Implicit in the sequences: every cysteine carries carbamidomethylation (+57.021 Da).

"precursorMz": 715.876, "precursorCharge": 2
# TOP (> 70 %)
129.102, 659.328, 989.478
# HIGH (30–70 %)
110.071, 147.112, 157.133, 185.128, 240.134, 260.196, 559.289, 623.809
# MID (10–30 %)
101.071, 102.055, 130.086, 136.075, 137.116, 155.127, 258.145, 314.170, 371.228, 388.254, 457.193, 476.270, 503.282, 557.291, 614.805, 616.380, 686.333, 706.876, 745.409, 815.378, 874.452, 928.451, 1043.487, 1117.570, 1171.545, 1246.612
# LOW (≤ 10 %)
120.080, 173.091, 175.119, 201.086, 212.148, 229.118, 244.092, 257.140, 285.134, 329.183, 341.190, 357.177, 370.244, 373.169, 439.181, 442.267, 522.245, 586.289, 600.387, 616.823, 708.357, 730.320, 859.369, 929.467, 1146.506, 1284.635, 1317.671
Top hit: IAEKDEELDQLK
Estimated confidence: uncertain, 45%
Could also be: IAEKDEEIDQLK, uncertain, 45%
The I/L forms fit the peaks equally well.
Measured neutral mass: 1429.737 Da
Assignments (best match): 147.112 y1 | 260.196 y2 | 388.254 y3 | 503.282 y4 | 745.409 y6 | 874.452 y7 | 989.478 y8 | 1117.570 y9 | 559.289 y9^2+ | 1246.612 y10 | 623.809 y10^2+ | 659.328 y11^2+ | 185.128 b2 | 314.170 b3 | 442.267 b4 | 557.291 b5 | 686.333 b6 | 815.378 b7 | 928.451 b8 | 1043.487 b9 | 522.245 b9^2+ | 1171.545 b10 | 1284.635 b11 | 129.102 y1-H2O | 130.086 y1-NH3 | 370.244 y3-H2O | 371.228 y3-NH3 | 614.805 y10-H2O^2+ | 157.133 a2 | 173.091 internal AE-CO | 201.086 internal AE | 229.118 internal LD | 240.134 internal EK-H2O | 244.092 internal DQ | 258.145 internal EK | 329.183 internal AEK | 357.177 internal LDQ | 373.169 internal EKD | 101.071 Imm-Q | 102.055 Imm-E

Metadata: Taxonomy: Homo sapiens. Cleavage enzyme: trypsin. These are HCD spectra.